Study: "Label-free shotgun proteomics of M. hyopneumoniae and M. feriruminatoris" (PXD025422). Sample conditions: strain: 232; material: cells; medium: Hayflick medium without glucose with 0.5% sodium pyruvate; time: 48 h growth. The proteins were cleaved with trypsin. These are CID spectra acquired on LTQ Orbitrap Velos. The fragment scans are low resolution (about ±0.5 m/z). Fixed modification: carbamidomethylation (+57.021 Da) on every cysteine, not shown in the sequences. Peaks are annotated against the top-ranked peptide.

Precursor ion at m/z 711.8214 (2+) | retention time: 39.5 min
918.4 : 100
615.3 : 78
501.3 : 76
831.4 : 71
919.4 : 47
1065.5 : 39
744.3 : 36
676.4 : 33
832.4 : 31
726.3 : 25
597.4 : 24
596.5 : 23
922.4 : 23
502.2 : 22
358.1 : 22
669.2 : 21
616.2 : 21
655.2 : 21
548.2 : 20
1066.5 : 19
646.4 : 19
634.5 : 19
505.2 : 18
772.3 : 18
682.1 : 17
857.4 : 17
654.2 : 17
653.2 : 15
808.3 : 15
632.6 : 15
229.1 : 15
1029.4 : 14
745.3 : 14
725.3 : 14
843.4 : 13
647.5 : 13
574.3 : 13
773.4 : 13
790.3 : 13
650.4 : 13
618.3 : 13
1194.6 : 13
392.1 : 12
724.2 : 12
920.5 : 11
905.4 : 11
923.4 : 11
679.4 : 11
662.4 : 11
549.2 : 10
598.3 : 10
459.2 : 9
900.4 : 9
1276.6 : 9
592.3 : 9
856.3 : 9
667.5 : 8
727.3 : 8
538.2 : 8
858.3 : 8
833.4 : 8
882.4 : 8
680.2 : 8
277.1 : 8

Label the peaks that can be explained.
mz,ion
501.3,y4
615.3,y5 +N
744.3,y6 +E
831.4,y7 +S
918.4,y8 +S
1065.5,y9 +F
1194.6,y10 +E
655.2,y11^2 +D
229.1,b2 +ID
358.1,b3 +E
505.2,b4 +F
592.3,b5 +S
679.4,b6 +S
808.3,b7 +E
922.4,b8 +N
1276.6,b11 +PQE
726.3,y6-H2O
900.4,y8-H2O
574.3,b5-H2O
790.3,b7-H2O
905.4,b8-NH3
502.2,y4 M+1
616.2,y5 M+1
745.3,y6 M+1
832.4,y7 M+1
919.4,y8 M+1
923.4,b8 M+1
1066.5,y9 M+1

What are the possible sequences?
IDEFSSENPQEK (high)

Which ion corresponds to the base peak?
You are looking at y8 at m/z 918.4, which corresponds to the last 8 residues (SSENPQEK), charge 1+.

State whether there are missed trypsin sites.
No site was missed.

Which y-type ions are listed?
y4, y5, y6, y7, y8, y9, y10 and y11.